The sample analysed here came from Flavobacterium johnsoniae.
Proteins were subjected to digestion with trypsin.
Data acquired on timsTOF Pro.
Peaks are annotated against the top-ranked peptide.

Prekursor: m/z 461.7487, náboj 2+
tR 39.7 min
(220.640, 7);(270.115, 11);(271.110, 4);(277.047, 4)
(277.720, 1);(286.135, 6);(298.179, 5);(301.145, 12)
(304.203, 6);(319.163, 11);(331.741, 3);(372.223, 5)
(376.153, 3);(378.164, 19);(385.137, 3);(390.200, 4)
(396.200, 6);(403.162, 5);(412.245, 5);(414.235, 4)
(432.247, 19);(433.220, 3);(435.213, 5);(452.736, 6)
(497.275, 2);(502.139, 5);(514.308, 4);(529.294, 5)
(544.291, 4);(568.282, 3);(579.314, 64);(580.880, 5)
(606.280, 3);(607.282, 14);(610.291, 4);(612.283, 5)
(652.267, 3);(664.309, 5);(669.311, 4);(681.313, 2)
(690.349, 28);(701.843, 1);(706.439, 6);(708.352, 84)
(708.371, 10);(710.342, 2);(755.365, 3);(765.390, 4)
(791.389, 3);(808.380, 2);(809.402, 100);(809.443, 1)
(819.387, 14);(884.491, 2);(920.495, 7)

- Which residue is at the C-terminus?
  The residue is lysine (K).

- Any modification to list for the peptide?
  None to report.

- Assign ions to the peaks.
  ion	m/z
y3	319.163
y4	432.247
y5	579.314
y6	708.352
y7	809.402
y4-18	414.235
y6-18	690.349
y7-18	791.389
y7-18(2+)	396.200
parent-18(2+)	452.736
internal TEF	378.164
internal EFL	390.200

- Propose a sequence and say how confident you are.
  ITEFLDGK
Reliability: confident, 99%

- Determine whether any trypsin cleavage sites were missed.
  It has none.